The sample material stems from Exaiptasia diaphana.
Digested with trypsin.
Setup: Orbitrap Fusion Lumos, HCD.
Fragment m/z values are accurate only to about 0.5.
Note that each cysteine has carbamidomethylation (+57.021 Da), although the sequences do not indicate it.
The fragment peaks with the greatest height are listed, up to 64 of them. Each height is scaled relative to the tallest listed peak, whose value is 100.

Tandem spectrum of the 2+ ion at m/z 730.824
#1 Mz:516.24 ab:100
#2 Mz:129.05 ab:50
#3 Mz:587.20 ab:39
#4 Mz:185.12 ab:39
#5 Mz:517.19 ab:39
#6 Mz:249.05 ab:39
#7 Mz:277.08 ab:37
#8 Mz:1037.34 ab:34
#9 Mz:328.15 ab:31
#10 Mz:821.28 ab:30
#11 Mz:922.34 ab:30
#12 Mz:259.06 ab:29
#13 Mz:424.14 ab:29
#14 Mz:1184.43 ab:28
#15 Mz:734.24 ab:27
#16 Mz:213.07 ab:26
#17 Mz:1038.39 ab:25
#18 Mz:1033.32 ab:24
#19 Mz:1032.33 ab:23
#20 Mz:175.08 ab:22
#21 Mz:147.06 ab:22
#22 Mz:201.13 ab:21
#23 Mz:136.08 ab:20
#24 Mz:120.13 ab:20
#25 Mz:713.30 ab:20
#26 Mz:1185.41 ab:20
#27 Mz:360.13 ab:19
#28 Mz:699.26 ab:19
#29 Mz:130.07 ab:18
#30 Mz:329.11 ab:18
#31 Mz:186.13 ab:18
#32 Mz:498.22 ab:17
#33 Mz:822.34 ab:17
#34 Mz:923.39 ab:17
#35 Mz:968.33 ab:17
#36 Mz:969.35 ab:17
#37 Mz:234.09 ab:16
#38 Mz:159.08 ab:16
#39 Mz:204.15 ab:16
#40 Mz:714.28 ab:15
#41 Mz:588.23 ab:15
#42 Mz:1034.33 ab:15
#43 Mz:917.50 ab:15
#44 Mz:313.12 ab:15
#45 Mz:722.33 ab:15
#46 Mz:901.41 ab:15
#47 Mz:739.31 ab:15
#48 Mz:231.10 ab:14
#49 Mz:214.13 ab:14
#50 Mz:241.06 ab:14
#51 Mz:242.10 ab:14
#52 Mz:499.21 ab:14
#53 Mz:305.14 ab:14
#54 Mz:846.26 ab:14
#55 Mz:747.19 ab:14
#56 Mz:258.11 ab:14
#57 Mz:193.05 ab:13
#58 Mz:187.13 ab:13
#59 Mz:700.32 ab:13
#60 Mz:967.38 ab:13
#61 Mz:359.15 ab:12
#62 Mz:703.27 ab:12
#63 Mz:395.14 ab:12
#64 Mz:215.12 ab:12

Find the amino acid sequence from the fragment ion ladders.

Neutral mass 1459.633 Da (precursor m/z 730.824, 2+).

y ladder, starting at 19.018 for water plus a proton, read from the C-terminus:
y1 147.06: +128.04 = K/Q
y2 204.15: +57.09 = G
y3 305.14: +100.99 = T
y5 516.24: +211.10 = a gap that may be N + P (this step gives no order)
y6 587.20: +70.96 = A
y7 734.24: +147.04 = F
y8 821.28: +87.04 = S
y9 922.34: +101.06 = T
y10 1037.34: +115.00 = D
y11 1184.43: +147.09 = F
What is left from the last y ion to MH+: 276.21 = a gap that may be E + F, or E + M(+15.99), or L/I + Y (this step gives no order)

Starting from a proton (1.007), the b series reads from the N-terminus:
b2 277.08: +276.07 = a gap that may be E + F, or E + M(+15.99), or L/I + Y (this step gives no order)
b3 424.14: +147.06 = F

So far the sequence reads [276.07 Da]FDTSFA[211.10 Da]TG(K/Q), with masses in place of the unread parts.

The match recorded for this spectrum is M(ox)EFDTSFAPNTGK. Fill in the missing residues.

276.07: M(ox)E, 276.078 by calculation
211.10: PN, 211.096 by calculation
Total: 1459.629 Da calculated, 1459.633 Da from the precursor.

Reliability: firm, 99%
Peak labels: 129.05 = y1-H2O | 147.06 = y1 | 204.15 = y2 | 249.05 = a2 | 259.06 = b2-H2O | 277.08 = b2 | 305.14 = y3 | 424.14 = b3 | 516.24 = y5 | 517.19 = y5 13C | 587.20 = y6 | 588.23 = y6 13C | 734.24 = y7 | 821.28 = y8 | 822.34 = y8 13C | 846.26 = a7 | 922.34 = y9 | 923.39 = y9 13C | 1037.34 = y10 | 1038.39 = y10 13C | 1184.43 = y11 | 1185.41 = y11 13C